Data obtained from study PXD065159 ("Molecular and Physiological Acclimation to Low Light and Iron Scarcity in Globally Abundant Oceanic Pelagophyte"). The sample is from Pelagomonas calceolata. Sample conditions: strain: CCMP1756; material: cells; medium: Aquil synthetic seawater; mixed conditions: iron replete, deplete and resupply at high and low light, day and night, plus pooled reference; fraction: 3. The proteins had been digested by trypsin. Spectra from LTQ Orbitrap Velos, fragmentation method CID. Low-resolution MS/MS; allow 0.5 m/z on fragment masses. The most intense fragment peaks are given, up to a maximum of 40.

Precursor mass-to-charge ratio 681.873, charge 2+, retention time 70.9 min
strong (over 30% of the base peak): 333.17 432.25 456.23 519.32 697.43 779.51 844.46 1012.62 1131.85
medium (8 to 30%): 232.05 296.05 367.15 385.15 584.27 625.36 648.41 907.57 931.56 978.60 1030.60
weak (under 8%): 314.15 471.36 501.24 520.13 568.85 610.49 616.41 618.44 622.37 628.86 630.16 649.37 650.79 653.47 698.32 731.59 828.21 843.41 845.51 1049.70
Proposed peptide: [Acetyl]-ALSAAQLFSVTGR (confidence 99%)
Molecular formula: C60H99N17O19 | Theoretical neutral mass: 1361.7303 Da | Explained intensity: 88% | Bond coverage: 11 of 12 | Species: Pelagomonas calceolata
Interpreted peaks: 232.05: y2, 333.17: y3, 432.25: y4, 519.32: y5, 779.51: y7, 907.57: y8, 978.60: y9, 1049.70: y10, 568.85: y11++, 625.36: y12++, 314.15: b3, 385.15: b4, 456.23: b5, 584.27: b6, 697.43: b7, 844.46: b8, 931.56: b9, 1030.60: b10, 501.24: y5-H2O, 648.41: y6-H2O, 616.41: y12-H2O++, 296.05: b3-H2O, 367.15: b4-H2O, 1012.62: b10-H2O, 520.13: y5 iso1, 698.32: b7 iso1, 845.51: b8 iso1